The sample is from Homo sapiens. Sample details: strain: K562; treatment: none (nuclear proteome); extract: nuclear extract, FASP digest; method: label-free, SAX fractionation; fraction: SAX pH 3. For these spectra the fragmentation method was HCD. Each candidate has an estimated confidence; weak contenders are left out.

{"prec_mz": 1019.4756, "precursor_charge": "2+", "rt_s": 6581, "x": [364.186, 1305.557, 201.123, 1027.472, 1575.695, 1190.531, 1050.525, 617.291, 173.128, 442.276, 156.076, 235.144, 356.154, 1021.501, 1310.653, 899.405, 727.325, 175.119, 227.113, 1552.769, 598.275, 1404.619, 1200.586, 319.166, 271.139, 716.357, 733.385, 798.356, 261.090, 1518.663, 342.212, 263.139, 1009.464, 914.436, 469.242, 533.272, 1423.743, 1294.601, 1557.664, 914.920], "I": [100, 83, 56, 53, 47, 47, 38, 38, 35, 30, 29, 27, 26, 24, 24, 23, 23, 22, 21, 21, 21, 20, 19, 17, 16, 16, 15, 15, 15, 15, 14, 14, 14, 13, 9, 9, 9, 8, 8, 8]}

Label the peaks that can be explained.
156.076 [y1], 173.128 [a2], 201.123 [b2], 227.113 [y2], 235.144 [internal YV-CO], 263.139 [internal YV], 271.139 [internal VGN], 356.154 [y3], 364.186 [b3], 469.242 [y4], 598.275 [y5], 617.291 [b6-NH3], 716.357 [b7-NH3], 727.325 [y6], 733.385 [b7], 798.356 [y7], 899.405 [y8], 1009.464 [y10-H2O], 1027.472 [y10], 1190.531 [y11], 1294.601 [b13-NH3], 1305.557 [y12], 1404.619 [y13], 1518.663 [y14], 1557.664 [y15-H2O], 1575.695 [y15]

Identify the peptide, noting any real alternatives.
SIYVGNVDYGATAEELEAH
Confidence: 99%